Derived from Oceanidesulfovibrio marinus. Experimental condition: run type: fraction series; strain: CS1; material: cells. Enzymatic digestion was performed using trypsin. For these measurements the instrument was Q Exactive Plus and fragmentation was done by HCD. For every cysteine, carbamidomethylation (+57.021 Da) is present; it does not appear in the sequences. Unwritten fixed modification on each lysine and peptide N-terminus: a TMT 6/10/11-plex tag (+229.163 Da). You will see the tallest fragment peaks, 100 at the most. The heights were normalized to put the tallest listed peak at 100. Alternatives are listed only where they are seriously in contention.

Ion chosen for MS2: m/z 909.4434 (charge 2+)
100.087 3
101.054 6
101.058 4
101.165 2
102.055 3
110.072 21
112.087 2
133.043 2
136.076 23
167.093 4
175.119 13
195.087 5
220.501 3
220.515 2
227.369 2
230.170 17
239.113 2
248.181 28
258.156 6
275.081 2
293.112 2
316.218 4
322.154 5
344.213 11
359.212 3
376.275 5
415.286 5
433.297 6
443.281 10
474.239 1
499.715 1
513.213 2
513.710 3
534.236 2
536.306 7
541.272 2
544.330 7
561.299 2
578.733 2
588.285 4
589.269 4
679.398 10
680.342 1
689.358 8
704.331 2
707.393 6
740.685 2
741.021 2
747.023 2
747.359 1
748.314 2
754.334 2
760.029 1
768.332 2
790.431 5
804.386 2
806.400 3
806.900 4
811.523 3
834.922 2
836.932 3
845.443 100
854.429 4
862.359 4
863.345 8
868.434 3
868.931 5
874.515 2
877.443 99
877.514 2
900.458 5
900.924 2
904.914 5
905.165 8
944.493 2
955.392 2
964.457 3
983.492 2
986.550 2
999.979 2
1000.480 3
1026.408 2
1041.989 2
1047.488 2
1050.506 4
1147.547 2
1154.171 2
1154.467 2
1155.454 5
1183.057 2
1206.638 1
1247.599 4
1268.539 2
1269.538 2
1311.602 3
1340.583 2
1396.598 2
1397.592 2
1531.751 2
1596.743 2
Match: NVTYM(+15.99)PVYGPEM(+15.99)R - 99%
Modifications: oxidation on M5 and oxidation on M12; Molecular formula: C77[13C]4H125N18[15N]O24S2; Monoisotopic mass: 1816.8691 Da; Matched intensity: 42%; Bond coverage: 8 of 12; From protein: 2-oxoacid:ferredoxin oxidoreductase subunit gamma (DQK91_04195, A0A6P1ZJW5); Location: 34-46; Neutral mass: 1816.872 Da; Residues whose order the peaks leave open: P6-V7, Y8-E11
Assigned peaks: parent-CH4SO(2+) 877.443, imm Y 136.076, cleaved tag 230.170, y1 175.119, b1 344.213, b2 443.281, a4 679.398, b3 544.330, y2-CH4SO 258.156, b4 707.393, a2 415.286, y2 322.154, y8-CH4SO 900.458, b5-CH4SO 790.431, b5 854.429, a1 316.218, imm E 102.055, y8 964.457, y11-CH4SO 1311.602, b7-CH4SO 986.550, y6 768.332, y9-CH4SO 1047.488, parent-NH3(2+) 900.924, y5-CH4SO 541.272, imm R-NH3 112.087, y6-CH4SO 704.331, b9-CH4SO 1206.638